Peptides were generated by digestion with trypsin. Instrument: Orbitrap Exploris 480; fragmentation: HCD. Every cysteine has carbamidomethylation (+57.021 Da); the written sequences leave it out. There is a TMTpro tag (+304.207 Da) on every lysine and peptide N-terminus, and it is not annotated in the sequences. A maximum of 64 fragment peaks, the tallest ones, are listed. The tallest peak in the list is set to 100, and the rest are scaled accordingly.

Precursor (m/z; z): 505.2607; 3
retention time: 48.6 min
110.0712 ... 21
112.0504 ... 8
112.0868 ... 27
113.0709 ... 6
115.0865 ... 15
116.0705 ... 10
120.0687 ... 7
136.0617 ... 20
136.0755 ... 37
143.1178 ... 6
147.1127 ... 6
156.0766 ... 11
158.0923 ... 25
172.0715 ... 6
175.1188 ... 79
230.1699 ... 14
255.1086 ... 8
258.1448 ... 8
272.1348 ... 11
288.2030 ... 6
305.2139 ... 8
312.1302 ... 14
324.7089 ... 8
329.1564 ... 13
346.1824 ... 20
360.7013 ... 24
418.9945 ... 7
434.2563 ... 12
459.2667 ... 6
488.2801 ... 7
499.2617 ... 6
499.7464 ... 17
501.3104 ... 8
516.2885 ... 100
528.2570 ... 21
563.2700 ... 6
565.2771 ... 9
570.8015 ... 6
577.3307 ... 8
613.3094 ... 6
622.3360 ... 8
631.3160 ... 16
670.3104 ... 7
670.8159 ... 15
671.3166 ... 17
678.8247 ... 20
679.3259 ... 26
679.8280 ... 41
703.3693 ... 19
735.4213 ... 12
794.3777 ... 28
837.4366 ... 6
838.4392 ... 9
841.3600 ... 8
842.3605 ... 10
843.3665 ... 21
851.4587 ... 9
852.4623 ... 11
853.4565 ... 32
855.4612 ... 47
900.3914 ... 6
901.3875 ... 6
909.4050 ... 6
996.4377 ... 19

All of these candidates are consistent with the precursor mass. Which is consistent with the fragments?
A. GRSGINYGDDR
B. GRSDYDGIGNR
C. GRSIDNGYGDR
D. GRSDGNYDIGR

Option B, GRSDYDGIGNR. Looking at matched b and y ions, we get 3 for A, 12 for B, 3 for C and 5 for D.

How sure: 99%
Peaks accounted for:
m/z 112.0868: R-NH3 immonium
m/z 136.0755: Y immonium
m/z 158.0923: y1-NH3
m/z 172.0715: internal GN
m/z 175.1188: y1
m/z 272.1348: y2-NH3
m/z 305.2139: intact tag
m/z 329.1564: y3-NH3
m/z 346.1824: y3
m/z 360.7013: b4++
m/z 459.2667: y4
m/z 499.2617: precursor-H2O+++
m/z 499.7464: b6++
m/z 501.3104: b2-NH3
m/z 516.2885: y5
m/z 528.2570: b7++
m/z 613.3094: b9++
m/z 631.3160: y6
m/z 703.3693: b4-NH3
m/z 794.3777: y7
m/z 909.4050: y8
m/z 996.4377: y9